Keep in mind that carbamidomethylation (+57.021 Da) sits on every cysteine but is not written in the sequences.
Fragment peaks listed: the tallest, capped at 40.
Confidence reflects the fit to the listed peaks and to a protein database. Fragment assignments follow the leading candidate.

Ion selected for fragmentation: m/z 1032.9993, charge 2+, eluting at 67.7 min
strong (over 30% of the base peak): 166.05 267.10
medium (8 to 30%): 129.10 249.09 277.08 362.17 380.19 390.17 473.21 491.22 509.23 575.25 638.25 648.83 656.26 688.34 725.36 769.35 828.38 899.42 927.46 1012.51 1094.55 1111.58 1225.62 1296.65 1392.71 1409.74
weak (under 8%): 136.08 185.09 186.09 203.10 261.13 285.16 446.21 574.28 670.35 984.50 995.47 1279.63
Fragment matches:
166.05: y1
267.10: y2
380.19: y3
509.23: y4
656.26: y5
769.35: y6
670.35: b6
899.42: b8
1012.51: b9
1111.58: b10
1225.62: b11
1296.65: b12
648.83: b12^2+
1409.74: b13
203.10: y2-CH4SO
249.09: y2-H2O
362.17: y3-H2O
491.22: y4-H2O
638.25: y5-H2O
995.47: b9-NH3
1094.55: b10-NH3
1279.63: b12-NH3
1392.71: b13-NH3
984.50: a9
186.09: internal NA
261.13: internal IM(+15.99)
277.08: internal M(+15.99)E
285.16: internal VNA
390.17: internal IM(+15.99)E
446.21: internal NAIM(+15.99)
Candidates, best first:
  ALKNNENDIVNAIM(+15.99)ELTM(+15.99), probability 99%
Mods: oxidation on M14 and oxidation on M18 | Chemical formula: C85H145N23O32S2 | Calculated mass: 2063.9867 Da | Backbone bonds with an ion: 11 of 17 | Source protein: Nascent polypeptide-associated complex subunit alpha (naca, A0A2B4RW91) | Order taken from the database: A1-E6, N7-D8

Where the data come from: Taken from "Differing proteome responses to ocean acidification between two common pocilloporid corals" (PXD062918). Organism: Stylophora pistillata. Tissue lysed in 5% SDS buffer with grinding and sonication, reduced (DTT), alkylated (IAA), ethanol-precipitated, digested with trypsin, C18 SPE desalted; label-free LC-MS/MS on Q Exactive HF (P. damicornis) and Orbitrap Fusion Lumos. Protein cleavage by trypsin. Fragmentation by HCD.